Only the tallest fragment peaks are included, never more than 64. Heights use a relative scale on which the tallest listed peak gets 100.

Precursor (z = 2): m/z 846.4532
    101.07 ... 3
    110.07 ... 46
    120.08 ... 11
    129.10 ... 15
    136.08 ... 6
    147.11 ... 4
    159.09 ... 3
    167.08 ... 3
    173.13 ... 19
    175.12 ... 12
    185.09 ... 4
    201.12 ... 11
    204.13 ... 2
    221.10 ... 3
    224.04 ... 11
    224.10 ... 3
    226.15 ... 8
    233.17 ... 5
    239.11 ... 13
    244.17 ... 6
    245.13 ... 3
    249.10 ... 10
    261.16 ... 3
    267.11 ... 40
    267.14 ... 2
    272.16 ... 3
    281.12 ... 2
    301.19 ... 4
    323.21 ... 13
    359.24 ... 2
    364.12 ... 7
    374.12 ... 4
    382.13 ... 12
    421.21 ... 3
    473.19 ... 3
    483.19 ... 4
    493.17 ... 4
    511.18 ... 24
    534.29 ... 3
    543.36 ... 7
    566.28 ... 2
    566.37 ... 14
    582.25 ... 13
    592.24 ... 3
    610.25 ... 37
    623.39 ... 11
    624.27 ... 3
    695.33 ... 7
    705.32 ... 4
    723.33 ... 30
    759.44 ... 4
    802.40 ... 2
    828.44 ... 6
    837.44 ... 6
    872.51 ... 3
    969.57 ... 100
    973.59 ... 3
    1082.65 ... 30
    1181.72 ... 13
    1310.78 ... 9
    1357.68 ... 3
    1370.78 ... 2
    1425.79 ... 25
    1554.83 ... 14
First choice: HEDEVIPLSEALLAR
Probability correct: 0.99
Error: +1.7 ppm; Explained intensity: 74%; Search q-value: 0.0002
Assignments: 969.57 [y9] | 110.07 [imm H] | 267.11 [b2] | 610.25 [b5] | 723.33 [b6] | 1082.65 [y10] | 1425.79 [y13] | 511.18 [b4] | 173.13 [LS-CO internal] | 1554.83 [y14] | 239.11 [a2] | 582.25 [a5] | 1181.72 [y11] | 175.12 [y1] | 382.13 [b3] | 201.12 [LS internal] | 249.10 [b2-H2O] | 543.36 [y5] | 364.12 [b3-H2O] | 695.33 [a6] | 837.44 [precursor-H2O++] | 493.17 [b4-H2O] | 705.32 [b6-H2O] | 483.19 [a4] | 374.12 [EDE internal] | 759.44 [y7] | 473.19 [EDEV internal] | 872.51 [y8] | 592.24 [b5-H2O] | 359.24 [y3]

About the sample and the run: Digest: trypsin. Note that the instrument was Q Exactive HF.